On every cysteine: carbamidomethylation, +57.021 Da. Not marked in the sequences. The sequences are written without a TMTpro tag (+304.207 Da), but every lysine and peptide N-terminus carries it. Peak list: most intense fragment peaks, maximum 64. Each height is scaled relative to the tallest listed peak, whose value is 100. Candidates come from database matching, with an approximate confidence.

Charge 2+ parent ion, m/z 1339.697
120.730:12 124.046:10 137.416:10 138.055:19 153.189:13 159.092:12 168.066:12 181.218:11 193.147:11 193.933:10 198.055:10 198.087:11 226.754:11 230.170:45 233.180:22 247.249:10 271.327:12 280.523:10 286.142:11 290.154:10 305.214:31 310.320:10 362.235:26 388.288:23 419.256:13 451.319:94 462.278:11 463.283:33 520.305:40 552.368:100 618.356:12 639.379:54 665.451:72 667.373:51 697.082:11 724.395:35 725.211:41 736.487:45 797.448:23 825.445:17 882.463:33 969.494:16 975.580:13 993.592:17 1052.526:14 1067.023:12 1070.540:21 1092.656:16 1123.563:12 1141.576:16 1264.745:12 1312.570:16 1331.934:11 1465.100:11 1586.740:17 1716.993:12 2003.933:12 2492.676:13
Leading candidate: GTGFGTGSTASGWDVEQALTK
Certainty: confident
Molecular formula: C105[13C]14H186N26[15N]4O39
Intensity explained: 63%
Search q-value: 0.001
Protein match: Dual E2 ubiquitin-conjugating enzyme/E3 ubiquitin-protein ligase BIRC6 (Birc6, A0A0G2JZ53)
Location: 4383-4403
Fragment assignments: 451.319 [y1+] | 552.368 [y2+] | 665.451 [y3+] | 736.487 [y4+] | 993.592 [y6+] | 1092.656 [y7+] | 362.235 [b1+] | 463.283 [b2+] | 520.305 [b3+] | 667.373 [b4+] | 724.395 [b5+] | 825.445 [b6+] | 882.463 [b7+] | 969.494 [b8+] | 1070.540 [b9+] | 1141.576 [b10+] | 1586.740 [b14+] | 975.580 [y6-H2O+] | 1052.526 [b9-H2O+] | 1123.563 [b10-H2O+] | 639.379 [a4+] | 797.448 [a6+] | 159.092 [imm(W)] | 305.214 [whole tag]

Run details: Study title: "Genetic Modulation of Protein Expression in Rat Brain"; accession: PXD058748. The sample is from Rattus norvegicus. The digestion used trypsin. Tandem mass spectra were obtained on Orbitrap Fusion by means of HCD fragmentation.